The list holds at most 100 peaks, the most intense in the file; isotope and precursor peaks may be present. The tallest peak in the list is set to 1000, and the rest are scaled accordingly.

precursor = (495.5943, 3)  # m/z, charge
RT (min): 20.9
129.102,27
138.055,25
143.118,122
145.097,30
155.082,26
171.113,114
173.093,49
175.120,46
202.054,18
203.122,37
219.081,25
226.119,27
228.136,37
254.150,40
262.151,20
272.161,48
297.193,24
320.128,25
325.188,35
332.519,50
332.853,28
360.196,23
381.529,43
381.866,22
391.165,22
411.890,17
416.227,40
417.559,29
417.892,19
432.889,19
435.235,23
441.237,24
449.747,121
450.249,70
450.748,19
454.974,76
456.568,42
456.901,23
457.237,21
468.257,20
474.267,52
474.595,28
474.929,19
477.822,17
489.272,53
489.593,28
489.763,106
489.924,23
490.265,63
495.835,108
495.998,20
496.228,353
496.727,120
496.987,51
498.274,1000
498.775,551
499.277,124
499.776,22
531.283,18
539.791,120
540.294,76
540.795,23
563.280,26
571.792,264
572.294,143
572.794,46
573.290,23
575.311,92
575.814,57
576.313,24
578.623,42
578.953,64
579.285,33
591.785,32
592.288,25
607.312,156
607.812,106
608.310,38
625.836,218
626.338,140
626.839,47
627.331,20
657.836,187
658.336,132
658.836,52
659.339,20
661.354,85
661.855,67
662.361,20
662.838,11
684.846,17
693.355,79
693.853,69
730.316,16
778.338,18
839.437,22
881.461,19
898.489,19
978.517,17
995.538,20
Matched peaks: 175.120 is y1 +R, 262.151 is y2 +S, 416.227 is y4 +PG, 898.489 is y9, 449.747 is y9^2+, 995.538 is y10 +P, 498.274 is y10^2+, 571.792 is y11^2+ +M[+15.9949], 607.312 is y12^2+ +A, 657.836 is y13^2+ +T, 693.355 is y14^2+ +A, 171.113 is b2 +VA, 272.161 is b3 +T, 881.461 is y9-NH3, 441.237 is y9-NH3^2+, 978.517 is y10-NH3, 489.272 is y10-H2O^2+, 489.763 is y10-NH3^2+, 539.791 is y11-CH4SO^2+, 563.280 is y11-NH3^2+, 575.311 is y12-CH4SO^2+, 625.836 is y13-CH4SO^2+, 661.354 is y14-CH4SO^2+, 684.846 is y14-NH3^2+, 254.150 is b3-H2O, 325.188 is b4-H2O, 143.118 is a2, 489.593 is precursor-H2O^3+, 145.097 is int(AT-CO), 155.082 is int(PG), 173.093 is int(AT), 219.081 is int(AM[+15.9949]), 320.128 is int(TAM[+15.9949]), 391.165 is int(ATAM[+15.9949]), 450.249 is y9^2+ M+1, 450.748 is y9^2+ M+2, 489.924 is precursor-H2O^3+ M+1, 490.265 is y10-NH3^2+ M+1, 498.775 is y10^2+ M+1, 499.277 is y10^2+ M+2, 499.776 is y10^2+ M+3, 540.294 is y11-CH4SO^2+ M+1, 540.795 is y11-CH4SO^2+ M+2, 572.294 is y11^2+ M+1, 572.794 is y11^2+ M+2, 575.814 is y12-CH4SO^2+ M+1, 576.313 is y12-CH4SO^2+ M+2, 607.812 is y12^2+ M+1, 608.310 is y12^2+ M+2, 626.338 is y13-CH4SO^2+ M+1, 626.839 is y13-CH4SO^2+ M+2, 658.336 is y13^2+ M+1, 658.836 is y13^2+ M+2, 659.339 is y13^2+ M+3, 661.855 is y14-CH4SO^2+ M+1, 662.361 is y14-CH4SO^2+ M+2, 693.853 is y14^2+ M+1
Best match: VATAM[+15.9949]PPGTARPGSR (confidence 99%)
Molecular formula: C61H105N21O20S
Share of listed intensity explained: 75%
Bond coverage: 9 of 14
Source protein: Intraflagellar transport protein 74 homolog (IFT74, Q96LB3)
Residues: 37-51
Observed mass: 1483.761 Da

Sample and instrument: The sample analysed here came from Homo sapiens. The digest was prepared with trypsin. Peptide fragmentation: HCD.